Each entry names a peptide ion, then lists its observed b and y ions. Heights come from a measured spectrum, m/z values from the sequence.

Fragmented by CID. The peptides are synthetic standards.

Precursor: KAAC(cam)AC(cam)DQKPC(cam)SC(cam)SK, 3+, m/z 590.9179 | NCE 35
200.139 1 b2
216.107 1 b4²⁺
234.145 2 y2
241.107 1 y4²⁺
331.641 1 b6²⁺
369.649 6 y6²⁺
389.155 1 b7²⁺
394.175 3 y3
431.207 3 b4
433.697 6 y7²⁺
481.208 6 y4
497.726 38 y8²⁺
502.244 5 b5
517.231 4 b9²⁺
555.239 17 y9²⁺
635.255 4 y10²⁺
641.238 2 y5
662.275 4 b6
670.773 10 y11²⁺
689.289 1 b12²⁺
738.291 73 y6
750.789 9 y12²⁺
769.304 3 b13²⁺
777.302 68 b7
786.307 45 y13²⁺
821.826 100 y14²⁺
866.386 5 y7
905.360 16 b8
994.444 3 y8
1033.455 3 b9
1109.471 1 y9
1269.502 1 y10
1340.539 1 y11

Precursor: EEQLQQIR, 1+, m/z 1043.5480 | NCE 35
387.151 6 b3
416.262 3 y3
500.235 4 b4
544.320 5 y4
628.294 5 b5
657.404 6 y5
756.352 7 b6
785.463 100 y6
869.436 6 b7
914.505 65 y7

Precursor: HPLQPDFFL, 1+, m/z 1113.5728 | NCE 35
348.203 1 b3
426.239 2 y3
476.262 15 b4
541.266 1 y4
573.314 1 b5
638.318 100 y5
688.341 7 b6
766.377 40 y6
835.410 13 b7
879.461 38 y7
976.514 59 y8
982.478 35 b8

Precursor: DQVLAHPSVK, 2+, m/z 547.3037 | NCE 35
244.093 7 b2
246.181 4 y2
284.166 4 y5²⁺
333.213 3 y3
343.161 6 b3
376.227 5 y7²⁺
381.201 4 b7²⁺
424.717 8 b8²⁺
425.761 11 y8²⁺
430.266 6 y4
456.245 12 b4
474.251 16 b9²⁺
489.790 100 y9²⁺
527.282 50 b5
638.362 11 y6
664.341 26 b6
751.446 7 y7
761.394 3 b7
848.426 6 b8
850.515 15 y8
947.495 16 b9

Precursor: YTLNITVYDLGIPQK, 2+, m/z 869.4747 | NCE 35
265.118 1 b2
275.171 1 y2
372.224 100 y3
378.202 1 b3
467.256 2 y8²⁺
485.308 28 y4
492.245 8 b4
542.330 18 y5
567.314 1 y10²⁺
605.329 22 b5
623.856 1 y11²⁺
655.414 14 y6
706.377 7 b6
737.419 7 y13²⁺
770.441 29 y7
805.445 20 b7
933.504 76 y8
968.509 6 b8
1032.572 22 y9
1083.536 10 b9
1133.620 84 y10
1196.620 10 b10
1246.704 10 y11
1253.641 25 b11
1360.747 10 y12
1366.725 90 b12
1463.778 1 b13
1473.831 3 y13
1574.879 1 y14
1591.837 7 b14

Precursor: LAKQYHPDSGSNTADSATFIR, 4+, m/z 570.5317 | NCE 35
175.119 1 y1
185.128 1 b2
218.139 1 y3²⁺
221.145 1 b4²⁺
268.663 2 y4²⁺
280.157 1 b7³⁺
288.203 8 y2
313.223 1 b3
347.510 4 b9³⁺
347.698 4 y6²⁺
366.517 3 b10³⁺
371.206 2 b6²⁺
405.211 11 y7²⁺
419.732 1 b7²⁺
433.542 1 b12³⁺
435.271 22 y3
440.730 6 y8²⁺
441.282 1 b4
467.225 40 b13³⁺
477.246 4 b8²⁺
490.904 100 b14³⁺
491.254 100 y9²⁺
536.319 67 y4
548.275 4 y10²⁺
549.272 6 b10²⁺
558.257 61 b16³⁺
581.936 19 b17³⁺
591.791 3 y11²⁺
592.788 3 b11²⁺
604.345 2 b5
607.356 13 y5
613.615 1 y17³⁺
620.302 1 y12²⁺
649.810 28 b12²⁺
656.301 1 y18³⁺
663.818 1 y13²⁺
664.641 5 b19³⁺
694.388 21 y6
700.334 75 b13²⁺
702.336 14 b20³⁺
721.331 10 y14²⁺
722.679 4 y20³⁺
735.852 38 b14²⁺
741.404 5 b6
793.366 17 b15²⁺
809.415 54 y7
836.882 5 b16²⁺
872.400 7 b17²⁺
880.452 3 y8
922.924 1 b18²⁺
981.500 1 y9
983.948 1 y18²⁺
996.458 1 b19²⁺

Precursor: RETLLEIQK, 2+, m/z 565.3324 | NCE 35
250.645 1 b4²⁺
259.153 1 y4²⁺
275.171 9 y2
286.151 1 b2
307.187 1 b5²⁺
371.708 4 b6²⁺
372.237 1 y6²⁺
387.199 1 b3
388.255 23 y3
422.761 1 y7²⁺
428.250 3 b7²⁺
487.282 1 y8²⁺
500.283 6 b4
517.298 8 y4
613.367 24 b5
630.382 3 y5
742.409 100 b6
743.466 33 y6
844.514 3 y7
855.493 63 b7
973.556 4 y8
983.552 56 b8

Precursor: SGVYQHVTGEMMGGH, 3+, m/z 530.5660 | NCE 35
156.077 2 y1
201.084 1 y4²⁺
213.098 2 y2
244.129 7 b3
266.604 1 y5²⁺
270.120 6 y3
331.125 1 y6²⁺
336.659 1 b6²⁺
386.193 4 b7²⁺
401.160 10 y4
407.193 2 b4
410.160 2 y8²⁺
436.717 9 b8²⁺
459.694 2 y9²⁺
465.227 2 b9²⁺
532.201 1 y5
535.251 1 b5
592.253 8 y11²⁺
595.269 9 b11²⁺
660.789 7 b12²⁺
661.243 7 y6
672.310 3 b6
673.784 100 y12²⁺
689.300 3 b13²⁺
718.265 28 y7
723.319 24 y13²⁺
751.829 4 y14²⁺
771.378 2 b7
819.312 8 y8
872.426 2 b8
918.381 1 y9
929.448 1 b9
1055.440 1 y10
1058.490 2 b10
1189.531 1 b11

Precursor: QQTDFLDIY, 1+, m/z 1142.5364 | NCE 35
358.172 2 b3
410.192 1 y3
473.199 3 b4
523.276 2 y4
620.267 7 b5
670.345 5 y5
733.352 15 b6
785.372 3 y6
848.378 28 b7
886.419 6 y7
961.463 100 b8
1014.478 1 y8

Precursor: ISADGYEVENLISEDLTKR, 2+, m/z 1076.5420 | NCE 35
303.214 1 y2
387.187 2 b4
404.262 5 y3
444.209 1 b5
517.346 24 y4
594.833 1 y10²⁺
607.272 3 b6
632.373 17 y5
659.354 2 y11²⁺
736.315 4 b7
761.415 12 y6
773.410 5 y13²⁺
835.383 4 b8
848.447 91 y7
883.452 100 y15²⁺
940.965 14 y16²⁺
961.531 49 y8
964.426 5 b9
976.484 19 y17²⁺
989.486 1 b18²⁺
1020.000 14 y18²⁺
1078.469 1 b10
1188.658 45 y10
1191.553 13 b11
1304.637 7 b12
1317.701 55 y11
1391.669 1 b13
1416.769 35 y12
1520.712 1 b14
1545.812 21 y13
1635.738 4 b15
1708.875 2 y14
1748.823 2 b16
1765.897 3 y15
1849.870 1 b17
1880.924 1 y16
1951.961 1 y17
1977.965 1 b18

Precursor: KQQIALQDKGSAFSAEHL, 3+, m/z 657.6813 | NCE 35
235.124 1 y4²⁺
249.655 2 b4²⁺
257.161 3 b2
269.161 24 y2
341.716 1 b6²⁺
352.174 5 y6²⁺
385.219 2 b3
387.693 1 y7²⁺
398.203 18 y3
431.209 1 y8²⁺
459.719 1 y9²⁺
463.259 2 b8²⁺
469.241 8 y4
498.303 14 b4
523.767 35 y10²⁺
527.306 9 b9²⁺
556.273 31 y5
569.341 16 b5
581.280 9 y11²⁺
599.333 16 b11²⁺
634.852 23 b12²⁺
645.310 14 y12²⁺
682.425 22 b6
701.852 14 y13²⁺
703.341 25 y6
708.386 7 b13²⁺
737.370 20 y14²⁺
751.902 6 b14²⁺
774.378 14 y7
787.420 15 b15²⁺
793.912 22 y15²⁺
810.483 17 b7
851.942 70 b16²⁺
857.942 47 y16²⁺
861.410 13 y8
918.432 57 y9
920.471 29 b17²⁺
921.971 100 y17²⁺
925.510 25 b8
1046.526 6 y10
1053.605 3 b9
1110.627 1 b10
1161.553 6 y11
1268.696 1 b12
1289.612 1 y12
1402.696 1 y13
1473.733 1 y14

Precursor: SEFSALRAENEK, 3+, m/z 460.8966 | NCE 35
147.113 1 y1
217.082 13 b2
260.124 1 y4²⁺
276.155 1 y2
295.643 1 y5²⁺
364.150 1 b3
373.693 1 y6²⁺
390.198 3 y3
396.206 1 b7²⁺
430.235 1 y7²⁺
431.725 6 b8²⁺
451.182 2 b4
465.754 1 y8²⁺
509.270 11 y9²⁺
519.241 7 y4
522.219 1 b5
553.267 1 b10²⁺
582.804 100 y10²⁺
590.278 1 y5
617.789 1 b11²⁺
635.304 3 b6
647.325 2 y11²⁺
746.379 1 y6
791.405 1 b7
859.463 1 y7
862.442 1 b8
991.484 1 b9
1105.527 1 b10
1234.570 1 b11

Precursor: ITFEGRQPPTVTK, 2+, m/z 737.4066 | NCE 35
248.160 39 y2
321.695 2 y6²⁺
347.229 28 y3
352.690 3 b6²⁺
362.207 2 b3
385.724 7 y7²⁺
416.719 13 b7²⁺
448.277 19 y4
465.246 3 b8²⁺
491.250 6 b4
492.285 18 y9²⁺
545.329 25 y5
548.271 12 b5
556.807 14 y10²⁺
564.296 27 b10²⁺
613.830 29 b11²⁺
630.341 78 y11²⁺
642.382 72 y6
664.354 9 b12²⁺
704.373 72 b6
770.441 24 y7
832.431 100 b7
926.542 10 y8
929.484 13 b8
983.563 47 y9
1026.537 10 b9
1112.606 8 y10
1127.584 34 b10
1226.653 77 b11
1259.674 13 y11
1327.700 39 b12

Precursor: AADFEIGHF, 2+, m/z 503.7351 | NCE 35
143.081 3 b2
166.086 20 y1
237.129 1 y4²⁺
258.108 33 b3
301.650 1 y5²⁺
303.145 10 y2
360.167 71 y3
375.184 1 y6²⁺
405.177 27 b4
421.196 29 b8²⁺
432.698 28 y7²⁺
468.217 11 y8²⁺
473.251 76 y4
534.219 43 b5
602.293 77 y5
647.304 48 b6
704.325 7 b7
749.362 52 y6
841.384 38 b8
864.389 100 y7
935.426 4 y8